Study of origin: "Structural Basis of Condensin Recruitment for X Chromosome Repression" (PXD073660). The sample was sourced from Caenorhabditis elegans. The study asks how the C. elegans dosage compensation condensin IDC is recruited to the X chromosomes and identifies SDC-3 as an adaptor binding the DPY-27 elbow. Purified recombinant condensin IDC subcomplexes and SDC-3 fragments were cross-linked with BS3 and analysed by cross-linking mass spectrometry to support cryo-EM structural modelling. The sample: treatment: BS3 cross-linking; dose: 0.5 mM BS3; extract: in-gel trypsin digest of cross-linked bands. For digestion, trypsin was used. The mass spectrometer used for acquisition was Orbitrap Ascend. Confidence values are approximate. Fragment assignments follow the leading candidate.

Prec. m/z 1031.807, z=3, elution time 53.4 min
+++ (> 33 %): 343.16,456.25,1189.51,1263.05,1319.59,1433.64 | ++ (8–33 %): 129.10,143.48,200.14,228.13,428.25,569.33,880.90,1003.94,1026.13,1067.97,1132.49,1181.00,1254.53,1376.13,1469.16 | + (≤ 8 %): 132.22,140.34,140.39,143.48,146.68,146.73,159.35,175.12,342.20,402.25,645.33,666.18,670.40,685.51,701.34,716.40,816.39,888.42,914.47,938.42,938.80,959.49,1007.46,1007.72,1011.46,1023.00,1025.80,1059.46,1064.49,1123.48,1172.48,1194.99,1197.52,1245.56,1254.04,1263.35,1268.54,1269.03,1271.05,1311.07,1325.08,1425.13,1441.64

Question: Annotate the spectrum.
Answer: a1 (129.10), y1 (175.12), a2 (200.14), b2 (228.13), int. DIL (342.20), b3 (343.16), y3 (402.25), a4 (428.25), b4 (456.25), b5 (569.33), y5 (645.33), y11^2 (701.34), b6 (716.40), y13^2 (816.39), y14^2 (880.90), y7 (888.42), y15^2 (938.42), b8 (959.49), y16^2 (1003.94), parent-H2O^3 (1025.80), parent-NH3^3 (1026.13), y17-NH3^2 (1059.46), y17^2 (1067.97), y18-H2O^2 (1123.48), y18^2 (1132.49), y19-NH3^2 (1181.00), y19^2 (1189.51), y20-H2O^2 (1254.04), y20-NH3^2 (1254.53), y20^2 (1263.05), y21-NH3^2 (1311.07), y21^2 (1319.59), y22^2 (1376.13), y23-NH3^2 (1425.13), y23^2 (1433.64), y24^2 (1469.16)

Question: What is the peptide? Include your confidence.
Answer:
1. (cam)-VADILFNEQMDETEVEERNEQDVQR (highly likely)

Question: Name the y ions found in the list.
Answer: y1, y3, y5, y7, y11, y13, y14, y15, y16, y17, y18, y19, y20, y21, y22, y23 and y24.

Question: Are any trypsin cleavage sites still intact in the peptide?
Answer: Uncut after R18; total 1.